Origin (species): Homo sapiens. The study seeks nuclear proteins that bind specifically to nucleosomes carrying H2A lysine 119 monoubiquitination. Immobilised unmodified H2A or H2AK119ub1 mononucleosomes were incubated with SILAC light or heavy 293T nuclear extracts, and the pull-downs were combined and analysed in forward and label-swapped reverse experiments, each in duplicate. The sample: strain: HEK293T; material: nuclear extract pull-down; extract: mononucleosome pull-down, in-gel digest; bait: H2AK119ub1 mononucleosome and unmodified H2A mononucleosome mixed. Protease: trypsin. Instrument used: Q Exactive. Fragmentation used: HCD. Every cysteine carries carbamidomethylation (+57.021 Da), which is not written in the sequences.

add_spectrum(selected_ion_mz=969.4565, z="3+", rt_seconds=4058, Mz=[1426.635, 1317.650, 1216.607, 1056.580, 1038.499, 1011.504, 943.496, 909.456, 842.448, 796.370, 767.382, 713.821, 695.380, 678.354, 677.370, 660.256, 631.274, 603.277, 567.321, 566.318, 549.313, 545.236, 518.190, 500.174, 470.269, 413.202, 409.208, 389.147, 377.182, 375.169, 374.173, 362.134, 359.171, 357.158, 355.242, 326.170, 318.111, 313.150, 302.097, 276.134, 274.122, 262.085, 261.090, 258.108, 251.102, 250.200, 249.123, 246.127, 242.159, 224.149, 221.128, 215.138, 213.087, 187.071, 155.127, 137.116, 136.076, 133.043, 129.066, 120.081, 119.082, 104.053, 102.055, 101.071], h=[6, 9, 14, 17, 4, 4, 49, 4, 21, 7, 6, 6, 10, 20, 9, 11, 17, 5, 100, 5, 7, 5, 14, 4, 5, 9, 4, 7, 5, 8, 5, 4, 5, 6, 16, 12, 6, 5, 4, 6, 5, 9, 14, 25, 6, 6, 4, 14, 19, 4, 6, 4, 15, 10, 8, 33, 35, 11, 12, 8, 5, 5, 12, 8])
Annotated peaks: 155.127: y1 +K[+8.0142], 242.159: y2 +S, 355.242: y3 +L, 470.269: y4 +D, 567.321: y5 +P, 695.380: y6 +Q, 842.448: y7 +F, 943.496: y8 +T, 1056.580: y9 +I, 1216.607: y10 +C, 1317.650: y11 +T, 129.066: b2 +AG, 258.108: b3 +E, 389.147: b4 +M, 518.190: b5 +E, 631.274: b6 +L, 767.382: b7 +K[+8.0142], 1011.504: b9 +PF, 1426.635: b13, 713.821: b13²⁺, 137.116: y1-H2O, 224.149: y2-H2O, 549.313: y5-H2O, 677.370: y6-H2O, 678.354: y6-NH3, 101.071: a2, 603.277: a6, 187.071: internal GE, 213.087: internal PD, 215.138: internal IT, 221.128: internal TF-CO, 246.127: internal CI-CO, 249.123: internal TF, 250.200: internal LK[+8.0142], 261.090: internal EM, 262.085: internal TC, 274.122: internal CI, 276.134: internal FQ, 302.097: internal GED, 318.111: internal GEM, 326.170: internal PDL, 357.158: internal TCI-H2O, 359.171: internal PFN, 374.173: internal MEL, 375.169: internal TCI, 377.182: internal TFQ, 413.202: internal PDLS, 545.236: internal PFNGE, 660.256: internal PFNGED, 102.055: immonium E, 104.053: immonium M, 120.081: immonium F, 133.043: immonium C(cam), 136.076: immonium Y
Likeliest peptide: AGEMELK[+8.0142]PFNGEDYTCITFQPDLSK[+8.0142]
Conf.: 99%
Molecular formula: C115[13C]12H192N26[15N]4O43S2 | Calculated mass: 2905.3485 Da | Mass error: -0.3 ppm | Share of listed intensity explained: 93% | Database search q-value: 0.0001 | From protein: DNA topoisomerase 2-alpha (TOP2A, P11388) | Protein positions: 201-225 | Organism: Homo sapiens | Observed mass: 2905.348 Da | Order not fixed by the main ion series: A1-G2, P8-F9, N10-D13